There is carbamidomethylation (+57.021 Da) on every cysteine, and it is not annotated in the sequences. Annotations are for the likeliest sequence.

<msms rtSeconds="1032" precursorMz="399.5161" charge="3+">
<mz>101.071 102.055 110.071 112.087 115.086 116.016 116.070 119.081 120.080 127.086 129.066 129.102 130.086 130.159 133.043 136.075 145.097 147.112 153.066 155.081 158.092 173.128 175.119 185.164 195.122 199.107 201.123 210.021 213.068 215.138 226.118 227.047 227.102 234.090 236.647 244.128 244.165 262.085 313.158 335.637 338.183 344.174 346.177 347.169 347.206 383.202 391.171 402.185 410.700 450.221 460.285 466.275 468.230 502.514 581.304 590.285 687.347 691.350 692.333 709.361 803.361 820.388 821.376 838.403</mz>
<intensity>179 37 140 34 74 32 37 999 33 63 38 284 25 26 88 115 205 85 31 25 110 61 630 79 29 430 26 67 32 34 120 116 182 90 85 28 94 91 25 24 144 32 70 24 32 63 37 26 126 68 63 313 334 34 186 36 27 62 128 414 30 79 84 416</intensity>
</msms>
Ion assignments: 175.119 -> y1 | 338.183 -> y2 | 466.275 -> y3 | 581.304 -> y4 | 709.361 -> y5 | 838.403 -> y6 | 468.230 -> y7++ | 262.085 -> b2 | 158.092 -> y1-NH3 | 691.350 -> y5-H2O | 692.333 -> y5-NH3 | 346.177 -> y5-H2O++ | 820.388 -> y6-H2O | 821.376 -> y6-NH3 | 410.700 -> y6-H2O++ | 234.090 -> a2 | 199.107 -> internal-PE-CO | 227.102 -> internal-PE | 244.128 -> internal-DK | 101.071 -> Imm-Q | 102.055 -> Imm-E | 112.087 -> Imm-R-NH3 | 133.043 -> Imm-C(cam) | 136.075 -> Imm-Y
Top hit: TCPEQDKYR
Certainty: 99%
Chemical formula: C49H77N15O18S
Error: -2.3 ppm
Explained intensity: 57%
Bonds covered: 7 of 8
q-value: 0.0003
Protein's organism: Homo sapiens
Neutral mass: 1195.526 Da
Termini: one end was not made by the enzyme
Stretches of unproven order: T1-C2

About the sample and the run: Organisms in this study: Mycobacterium tuberculosis and Homo sapiens. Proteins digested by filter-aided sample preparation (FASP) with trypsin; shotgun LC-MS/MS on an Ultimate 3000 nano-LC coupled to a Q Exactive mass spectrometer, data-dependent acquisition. Conditions of this sample: extract: FASP tryptic digest. Protein digestion was performed with trypsin. Fragmentation was carried out by HCD, with Q Exactive as the instrument.